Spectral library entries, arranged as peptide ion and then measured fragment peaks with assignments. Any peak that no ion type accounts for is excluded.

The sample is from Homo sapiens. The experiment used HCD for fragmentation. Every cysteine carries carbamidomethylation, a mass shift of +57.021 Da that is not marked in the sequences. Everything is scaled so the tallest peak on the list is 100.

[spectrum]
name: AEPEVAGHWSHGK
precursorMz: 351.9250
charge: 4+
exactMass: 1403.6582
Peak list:
173.094;100% "a2"
110.072;50% "imm H"
440.218;49% "y8 2+"
201.089;43% "b2"
614.310;42% "y5"
227.104;40% "int(EP)"
199.109;39% "int(EP-CO)"
402.203;32% "y11 3+"
301.905;26% "y11 4+"
376.188;25% "y6 2+"
204.136;25% "y2"
201.125;24% "int(EV-CO)"
428.228;23% "y4"
489.753;20% "y9 2+"
404.699;19% "y7 2+"
129.103;19% "y1-H2O"
545.269;18% "y10-H2O 2+"
341.196;17% "y3"
159.093;17% "imm W"
879.425;15% "y8"
554.275;15% "y10 2+"
195.090;13% "int(GH)"
808.388;13% "y7"
302.156;11% "y11 4+ isotope"
326.174;9% "int(PEV)"
266.127;9% "int(AGH)"
229.120;8% "int(EV)"
591.290;8% "int(PEVAGH)"
225.100;8% "int(SH)"
147.114;8% "y1"
411.178;7% "int(HWS)"
186.125;7% "y2-H2O"
130.087;6% "y1-NH3"
431.214;6% "y8-H2O 2+"
596.299;6% "y5-H2O"
167.094;6% "int(GH-CO)"
323.185;5% "y3-H2O"
299.145;5% "y5-NH3 2+"
454.235;5% "int(PEVAG)"
209.094;4% "int(EP-H2O)"
452.207;4% "int(AGHW)"
307.659;4% "y5 2+"
Conf.: 99%

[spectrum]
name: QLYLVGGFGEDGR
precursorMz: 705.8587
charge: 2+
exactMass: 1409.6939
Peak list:
794.349;100% "y8"
893.419;50% "y9"
1169.569;38% "y11"
1006.503;30% "y10"
405.217;26% "b3"
232.142;25% "y2"
214.157;24% "a2"
136.077;18% "imm Y"
696.855;18% "parent-H2O 2+"
242.152;18% "b2"
388.189;17% "b3-NH3"
737.327;15% "y7"
213.161;13% "int(LV)"
224.141;13% "b2-H2O"
185.166;12% "int(LV-CO)"
387.206;11% "b3-H2O"
501.276;9% "b4-NH3"
500.291;8% "b4-H2O"
277.157;8% "int(LY)"
533.235;7% "y5"
249.162;6% "int(LY-CO)"
518.301;5% "b4"
680.305;5% "y6"
347.171;5% "y3"
599.362;3% "b5-H2O"
175.121;3% "y1"
225.125;3% "b2-NH3"
390.242;3% "int(LYL)"
490.308;2% "a4"
1282.659;2% "y12"
776.337;2% "y8-H2O"
377.224;1% "a3"
120.082;1% "imm F"
158.094;1% "y1-NH3"
589.372;1% "a5"
617.367;1% "b5"
Conf.: 99%

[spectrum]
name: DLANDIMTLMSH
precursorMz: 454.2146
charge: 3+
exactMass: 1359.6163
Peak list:
201.123;100% "a2"
156.076;61% "y1"
243.108;42% "y2"
229.118;37% "b2"
197.128;31% "int(TL-H2O)"
301.114;29% "int(AND)"
110.071;21% "imm H"
374.148;20% "y3"
104.053;20% "imm M"
225.098;18% "y2-H2O"
215.139;18% "int(TL)"
187.144;14% "int(TL-CO)"
230.077;12% "int(ND)"
186.087;12% "int(AN)"
529.224;11% "b5"
588.278;9% "y5"
185.129;9% "int(LA)"
300.152;8% "b3"
487.233;8% "y4"
386.203;6% "a4"
414.195;5% "b4"
701.308;4% "y6-H2O"
356.139;4% "y3-H2O"
343.163;4% "int(NDI)"
Conf.: 99%